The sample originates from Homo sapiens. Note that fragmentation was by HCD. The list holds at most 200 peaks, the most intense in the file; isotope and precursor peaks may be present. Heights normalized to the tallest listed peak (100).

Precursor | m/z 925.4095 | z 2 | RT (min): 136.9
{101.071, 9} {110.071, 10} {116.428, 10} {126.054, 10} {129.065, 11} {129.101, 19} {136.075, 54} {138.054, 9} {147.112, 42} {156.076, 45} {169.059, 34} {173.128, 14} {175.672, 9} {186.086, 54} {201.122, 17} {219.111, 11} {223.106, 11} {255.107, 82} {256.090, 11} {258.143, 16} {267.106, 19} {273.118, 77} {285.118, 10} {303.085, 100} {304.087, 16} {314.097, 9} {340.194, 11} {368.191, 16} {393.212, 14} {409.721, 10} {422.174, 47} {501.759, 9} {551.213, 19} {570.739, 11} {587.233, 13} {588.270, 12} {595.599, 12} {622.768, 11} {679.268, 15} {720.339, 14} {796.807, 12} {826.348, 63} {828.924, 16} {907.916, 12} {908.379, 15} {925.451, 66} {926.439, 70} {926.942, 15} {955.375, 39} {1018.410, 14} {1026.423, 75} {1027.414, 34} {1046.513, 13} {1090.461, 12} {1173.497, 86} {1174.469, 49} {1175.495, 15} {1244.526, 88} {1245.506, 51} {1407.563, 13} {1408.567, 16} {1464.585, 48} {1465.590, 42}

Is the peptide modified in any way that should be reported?
No modification to report.

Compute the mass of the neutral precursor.
The value is 1848.804 Da, the product of (m/z − 1.00728) and 2.

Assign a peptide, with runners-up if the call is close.
GQSLGYAFAEFQEHEH (secure, 99%)

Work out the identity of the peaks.
156.076: y1 +H
285.118: y2 +E
422.174: y3 +H
551.213: y4 +E
679.268: y5 +Q
826.348: y6 +F
955.375: y7 +E
1026.423: y8 +A
1173.497: y9 +F
1244.526: y10 +A
622.768: y10++
1407.563: y11 +Y
1464.585: y12 +G
186.086: b2 +GQ
273.118: b3 +S
267.106: y2-H2O
169.059: b2-NH3
255.107: b3-H2O
256.090: b3-NH3
368.191: b4-H2O
588.270: b6-H2O
173.128: internal SL-CO
201.122: internal SL
219.111: internal AF
258.143: internal SLG
101.071: imm. Q
110.071: imm. H
136.075: imm. Y
1408.567: y11 iso1
1465.590: y12 iso1

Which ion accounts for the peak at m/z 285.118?
The m/z 285.118 peak is y2, meaning the last 2 residues (EH), charge 1+.